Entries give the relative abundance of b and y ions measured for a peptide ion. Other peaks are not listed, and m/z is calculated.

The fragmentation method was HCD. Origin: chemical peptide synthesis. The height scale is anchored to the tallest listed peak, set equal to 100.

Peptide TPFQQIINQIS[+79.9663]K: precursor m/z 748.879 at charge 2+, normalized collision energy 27
147.1128 / 35 [y1+]
199.1077 / 56 [b2+]
314.1112 / 59 [y2+]
346.1761 / 56 [b3+]
474.2347 / 100 [b4+]
602.2933 / 86 [b5+]
669.2968 / 85 [y5+]
698.3552 / 75 [y11++]
715.3774 / 86 [b6+]
782.3808 / 85 [y6+]
828.4614 / 52 [b7+]
895.4648 / 81 [y7+]
942.5043 / 33 [b8+]
1070.5629 / 31 [b9+]
1183.6470 / 46 [b10+]
1298.6504 / 33 [y10+]

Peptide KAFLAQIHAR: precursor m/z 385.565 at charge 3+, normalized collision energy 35
175.1190 / 48 [y1+]
192.1111 / 29 [y3++]
200.1394 / 6 [b2+]
246.1561 / 49 [y2+]
248.6532 / 6 [y4++]
312.6824 / 4 [y5++]
347.2078 / 8 [b3+]
348.2010 / 19 [y6++]
383.2150 / 100 [y3+]
404.7430 / 12 [y7++]
460.2918 / 12 [b4+]
478.2773 / 4 [y8++]
496.2990 / 62 [y4+]
531.3289 / 13 [b5+]
624.3576 / 44 [y5+]
659.3875 / 3 [b6+]
695.3947 / 88 [y6+]
808.4788 / 33 [y7+]
955.5472 / 1 [y8+]

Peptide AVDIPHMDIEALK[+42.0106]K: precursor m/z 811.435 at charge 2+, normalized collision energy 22
147.1128 / 6 [y1+]
171.1128 / 2 [b2+]
286.1397 / 33 [b3+]
317.2183 / 7 [y2+]
399.2238 / 22 [b4+]
496.2766 / 2 [b5+]
501.3395 / 4 [y4+]
612.3263 / 100 [y10++]
633.3355 / 3 [b6+]
668.8683 / 30 [y11++]
726.3818 / 22 [y12++]
738.3818 / 5 [b13++]
743.4662 / 6 [y6+]
764.3760 / 5 [b7+]
775.9160 / 2 [y13++]
858.4931 / 8 [y7+]
879.4029 / 2 [b8+]
989.5336 / 5 [y8+]
1121.5295 / 7 [b10+]
1126.5925 / 7 [y9+]
1223.6453 / 75 [y10+]
1305.6508 / 9 [b12+]
1475.7562 / 6 [b13+]

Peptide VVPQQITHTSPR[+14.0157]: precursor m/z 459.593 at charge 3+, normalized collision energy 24
199.1441 / 11 [b2+]
474.2671 / 2 [y4+]
477.2618 / 3 [y8++]
541.2911 / 4 [y9++]
589.8174 / 100 [y10++]
611.3260 / 2 [y5+]
712.3737 / 3 [y6+]
825.4577 / 2 [y7+]
953.5163 / 3 [y8+]

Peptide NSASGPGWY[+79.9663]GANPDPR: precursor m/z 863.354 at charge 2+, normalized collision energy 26
175.1190 / 3 [y1+]
202.0822 / 10 [b2+]
272.1717 / 100 [y2+]
273.1194 / 8 [b3+]
360.1514 / 6 [b4+]
417.1729 / 2 [b5+]
484.2514 / 18 [y4+]
598.2944 / 8 [y5+]
655.2717 / 31 [y11++]
669.3315 / 2 [y6+]
683.7824 / 20 [y12++]
726.3529 / 15 [y7+]
727.2985 / 15 [y13++]
757.3264 / 5 [b8+]
762.8170 / 8 [y14++]
969.3826 / 20 [y8+]
1000.3560 / 4 [b9+]
1128.4147 / 1 [b11+]
1155.4619 / 7 [y9+]
1212.4834 / 7 [y10+]
1242.4575 / 6 [b12+]
1309.5361 / 17 [y11+]
1366.5576 / 12 [y12+]
1453.5896 / 8 [y13+]
1454.5372 / 9 [b14+]

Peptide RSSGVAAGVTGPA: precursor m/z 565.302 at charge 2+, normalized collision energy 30
187.1077 / 100 [y2+]
244.1292 / 41 [y3+]
315.1719 / 1 [b7++]
343.6826 / 6 [b8++]
345.1768 / 21 [y4+]
393.2169 / 4 [b9++]
444.2453 / 2 [y5+]
472.2514 / 1 [b11++]
487.2623 / 3 [b5+]
501.2667 / 2 [y6+]
520.7778 / 2 [b12++]
558.2994 / 5 [b6+]
572.3038 / 2 [y7+]
629.3365 / 9 [b7+]
686.3580 / 16 [b8+]
785.4265 / 44 [b9+]
886.4741 / 41 [b10+]
943.4955 / 64 [b11+]

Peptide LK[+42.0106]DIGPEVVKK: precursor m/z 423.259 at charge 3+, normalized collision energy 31
147.1128 / 39 [y1+]
237.1759 / 5 [y4++]
275.2078 / 53 [y2+]
284.1969 / 49 [b2+]
350.2236 / 45 [y6++]
374.2762 / 56 [y3+]
378.7343 / 40 [y7++]
399.2238 / 100 [b3+]
473.3446 / 62 [y4+]
492.7899 / 4 [y9++]
512.3079 / 18 [b4+]
569.3293 / 79 [b5+]
577.8426 / 19 [y10++]
602.3872 / 54 [y5+]
699.4399 / 34 [y6+]
756.4614 / 68 [y7+]
795.4247 / 5 [b7+]
869.5455 / 14 [y8+]
984.5724 / 5 [y9+]

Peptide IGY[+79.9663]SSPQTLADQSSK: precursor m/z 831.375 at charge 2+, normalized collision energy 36
147.1128 / 7 [y1+]
171.1128 / 17 [b2+]
234.1448 / 14 [y2+]
321.1768 / 23 [y3+]
414.1425 / 61 [b3+]
449.2354 / 29 [y4+]
501.1745 / 14 [b4+]
537.7749 / 15 [y10++]
564.2624 / 35 [y5+]
588.2065 / 8 [b5+]
635.2995 / 57 [y6+]
748.3835 / 31 [y7+]
849.4312 / 46 [y8+]
914.3655 / 2 [b8+]
977.4898 / 8 [y9+]
1074.5426 / 100 [y10+]
1161.5746 / 19 [y11+]
1248.6067 / 13 [y12+]
1491.6364 / 1 [y13+]
1548.6577 / 3 [y14+]

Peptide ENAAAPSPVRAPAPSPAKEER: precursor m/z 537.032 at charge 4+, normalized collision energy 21
244.0928 / 3 [b2+]
315.1299 / 2 [b3+]
386.1670 / 1 [b4+]
502.2792 / 1 [y14+++]
531.2899 / 2 [y15+++]
532.7778 / 6 [b11++]
563.6408 / 100 [y16+++]
587.3198 / 35 [y17+++]
610.9989 / 16 [y18+++]
634.6779 / 11 [y19+++]
752.9152 / 2 [y14++]

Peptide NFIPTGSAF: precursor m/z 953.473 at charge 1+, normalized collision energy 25
262.1186 / 7 [b2+]
375.2027 / 12 [b3+]
579.2773 / 100 [y6+]
692.3614 / 8 [y7+]
717.3566 / 3 [b7+]
788.3937 / 4 [b8+]

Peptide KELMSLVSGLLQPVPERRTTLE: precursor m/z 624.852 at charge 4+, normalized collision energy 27
148.0604 / 33 [y1+]
258.1448 / 6 [b2+]
261.1445 / 2 [y2+]
371.2289 / 5 [b3+]
444.7466 / 6 [b8++]
501.2724 / 4 [y8++]
502.2694 / 5 [b4+]
529.7994 / 4 [b10++]
565.9844 / 7 [y15+++]
589.3014 / 13 [b5+]
599.3329 / 81 [y10++]
663.3622 / 46 [y11++]
702.3855 / 54 [b6+]
719.9042 / 53 [y12++]
776.4463 / 12 [y13++]
801.4539 / 14 [b7+]
804.9570 / 39 [y14++]
848.4730 / 100 [y15++]
898.0073 / 12 [y16++]
945.5074 / 16 [b9+]
1058.5914 / 7 [b10+]

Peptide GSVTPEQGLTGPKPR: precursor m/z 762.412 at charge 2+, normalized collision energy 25
175.1190 / 1 [y1+]
244.1292 / 12 [b3+]
272.1717 / 9 [y2+]
345.1768 / 37 [b4+]
477.2800 / 2 [y9++]
497.3195 / 3 [y4+]
541.8013 / 1 [y10++]
554.3409 / 8 [y5+]
571.2722 / 2 [b6+]
590.3276 / 100 [y11++]
640.8515 / 50 [y12++]
655.3886 / 8 [y6+]
690.3857 / 8 [y13++]
699.3308 / 3 [b7+]
733.9017 / 2 [y14++]
768.4727 / 3 [y7+]
825.4941 / 15 [y8+]
869.4363 / 2 [b9+]
953.5527 / 10 [y9+]
970.4840 / 3 [b10+]
1082.5953 / 4 [y10+]
1179.6481 / 78 [y11+]
1252.6532 / 3 [b13+]
1280.6957 / 7 [y12+]

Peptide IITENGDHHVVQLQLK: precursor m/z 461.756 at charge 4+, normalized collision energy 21
147.1128 / 3 [y1+]
227.1754 / 29 [b2+]
260.1969 / 5 [y2+]
405.8754 / 3 [b11+++]
448.5616 / 3 [b12+++]
482.8005 / 2 [y8++]
501.3395 / 3 [y4+]
509.2411 / 3 [b9++]
539.9496 / 100 [y14+++]
551.3300 / 8 [y9++]
558.7753 / 7 [b10++]
577.6443 / 25 [y15+++]
608.8435 / 5 [y10++]
629.3981 / 8 [y5+]
637.3542 / 8 [y11++]
672.3387 / 2 [b12++]
694.3757 / 47 [y12++]
728.4665 / 3 [y6+]
728.8808 / 2 [b13++]
758.8970 / 12 [y13++]
809.4208 / 7 [y14++]
827.5349 / 2 [y7+]

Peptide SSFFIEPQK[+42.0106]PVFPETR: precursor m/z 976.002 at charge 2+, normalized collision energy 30
175.1190 / 2 [y1+]
276.1666 / 10 [y2+]
322.1397 / 23 [b3+]
469.2082 / 20 [b4+]
502.2620 / 35 [y4+]
508.2822 / 2 [y8++]
582.2922 / 6 [b5+]
620.8379 / 24 [y10++]
649.3304 / 10 [y5+]
711.3348 / 4 [b6+]
845.4516 / 57 [y7+]
1015.5571 / 10 [y8+]
1106.5516 / 4 [b9+]
1143.6157 / 4 [y9+]
1240.6685 / 100 [y10+]
1369.7111 / 24 [y11+]
1482.7952 / 6 [y12+]